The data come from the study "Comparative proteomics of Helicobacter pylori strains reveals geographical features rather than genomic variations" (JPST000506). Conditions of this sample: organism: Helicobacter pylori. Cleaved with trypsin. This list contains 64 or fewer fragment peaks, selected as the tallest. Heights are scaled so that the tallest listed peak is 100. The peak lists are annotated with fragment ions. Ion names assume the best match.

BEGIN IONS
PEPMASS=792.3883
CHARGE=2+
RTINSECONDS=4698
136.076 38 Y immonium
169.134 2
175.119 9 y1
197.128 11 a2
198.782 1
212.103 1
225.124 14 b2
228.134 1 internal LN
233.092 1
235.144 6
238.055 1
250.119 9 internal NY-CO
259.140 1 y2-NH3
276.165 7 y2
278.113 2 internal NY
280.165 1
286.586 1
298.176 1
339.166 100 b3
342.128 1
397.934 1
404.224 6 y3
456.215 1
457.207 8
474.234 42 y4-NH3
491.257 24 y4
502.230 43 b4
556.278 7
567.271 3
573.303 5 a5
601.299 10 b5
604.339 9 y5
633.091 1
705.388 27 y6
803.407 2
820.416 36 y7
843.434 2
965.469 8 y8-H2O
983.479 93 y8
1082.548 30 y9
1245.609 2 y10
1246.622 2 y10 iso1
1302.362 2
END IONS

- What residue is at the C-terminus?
  Arginine, R.

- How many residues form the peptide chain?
  Its length is 13 residues.

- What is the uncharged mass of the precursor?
  1582.762 Da = 2 × (m/z − 1.00728).

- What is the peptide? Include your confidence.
  1. [Gln->pyro-Glu]-QLNYVYDTISQTR (99%)